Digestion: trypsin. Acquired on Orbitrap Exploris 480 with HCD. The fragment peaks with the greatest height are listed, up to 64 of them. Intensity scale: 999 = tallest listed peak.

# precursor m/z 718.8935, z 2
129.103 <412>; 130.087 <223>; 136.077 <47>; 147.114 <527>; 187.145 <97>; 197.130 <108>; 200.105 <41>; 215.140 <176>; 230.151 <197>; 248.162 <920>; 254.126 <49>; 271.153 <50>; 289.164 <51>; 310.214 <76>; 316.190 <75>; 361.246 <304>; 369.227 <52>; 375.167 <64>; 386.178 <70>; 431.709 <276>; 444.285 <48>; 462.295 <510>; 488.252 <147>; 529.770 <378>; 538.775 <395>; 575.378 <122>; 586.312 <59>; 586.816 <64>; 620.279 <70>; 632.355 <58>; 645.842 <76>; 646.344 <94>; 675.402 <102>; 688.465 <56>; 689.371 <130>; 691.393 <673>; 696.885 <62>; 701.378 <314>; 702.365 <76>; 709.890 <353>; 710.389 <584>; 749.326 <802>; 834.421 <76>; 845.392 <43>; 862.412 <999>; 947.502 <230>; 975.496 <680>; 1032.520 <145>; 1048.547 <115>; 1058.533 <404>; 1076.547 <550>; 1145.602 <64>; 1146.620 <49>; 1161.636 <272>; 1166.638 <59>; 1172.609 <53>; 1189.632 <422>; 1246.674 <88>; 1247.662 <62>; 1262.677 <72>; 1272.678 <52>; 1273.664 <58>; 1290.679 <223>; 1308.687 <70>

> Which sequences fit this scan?
1) NRDAYEIITLTK, 99%

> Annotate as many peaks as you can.
y1-H2O+ 129.103
y1-NH3+ 130.087
imm(Y) 136.077
y1+ 147.114
IT-CO internal 187.145
IT-H2O internal 197.130
IT internal 215.140
y2-H2O+ 230.151
y2+ 248.162
b2-NH3+ 254.126
b2+ 271.153
TLT internal 316.190
y3+ 361.246
b6++ 375.167
b3+ 386.178
b7++ 431.709
y4-H2O+ 444.285
y4+ 462.295
b8++ 488.252
b9-H2O++ 529.770
b9++ 538.775
y5+ 575.378
b10-H2O++ 586.312
b10-H2O++ isotope 586.816
b5+ 620.279
b11++ 645.842
b11++ isotope 646.344
y6+ 688.465
precursor-H2O++ 709.890
precursor-NH3++ 710.389
b6+ 749.326
a7+ 834.421
b7-NH3+ 845.392
b7+ 862.412
a8+ 947.502
b8+ 975.496
a9+ 1048.547
b9-H2O+ 1058.533
b9+ 1076.547
a10+ 1161.636
y10+ 1166.638
b10-NH3+ 1172.609
b10+ 1189.632
a11+ 1262.677
b11-H2O+ 1272.678
b11+ 1290.679